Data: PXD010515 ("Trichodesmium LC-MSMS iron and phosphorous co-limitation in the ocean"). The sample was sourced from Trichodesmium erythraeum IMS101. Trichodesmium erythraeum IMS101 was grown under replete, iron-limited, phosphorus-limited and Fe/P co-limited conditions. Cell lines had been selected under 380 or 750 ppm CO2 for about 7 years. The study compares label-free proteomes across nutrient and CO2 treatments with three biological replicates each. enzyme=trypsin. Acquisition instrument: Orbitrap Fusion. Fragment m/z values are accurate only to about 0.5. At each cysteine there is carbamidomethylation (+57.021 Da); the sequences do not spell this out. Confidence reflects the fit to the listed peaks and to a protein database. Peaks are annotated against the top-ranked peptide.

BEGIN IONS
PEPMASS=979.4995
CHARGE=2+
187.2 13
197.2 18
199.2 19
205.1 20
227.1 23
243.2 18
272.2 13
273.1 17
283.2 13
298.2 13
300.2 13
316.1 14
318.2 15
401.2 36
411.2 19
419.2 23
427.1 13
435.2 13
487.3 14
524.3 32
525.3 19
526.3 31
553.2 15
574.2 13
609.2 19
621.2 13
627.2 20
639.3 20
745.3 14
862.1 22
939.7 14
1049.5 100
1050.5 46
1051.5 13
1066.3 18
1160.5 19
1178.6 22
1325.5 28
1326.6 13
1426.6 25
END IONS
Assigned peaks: y4 524.3, y5 639.3, y9 1049.5, y10 1178.6, y11 1325.5, y12 1426.6, b2 205.1, b3 318.2, b4 419.2, y2-NH3 243.2, y5-H2O 621.2, y10-H2O 1160.5, b2-H2O 187.2, b3-H2O 300.2, b4-H2O 401.2, y9 iso1 1050.5, y11 iso1 1326.6
Suggested sequence: FGLTLTFEPANQDTYLK
Match probability: 0.99
Error: +0.6 ppm | Intensity explained: 54% | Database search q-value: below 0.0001 | From protein: AAA+ ATPase domain-containing protein (Tery_4062, Q10XF0) | Species: Trichodesmium erythraeum | Residues the ladder does not order: F1-G2, P9-Q12, T14-K17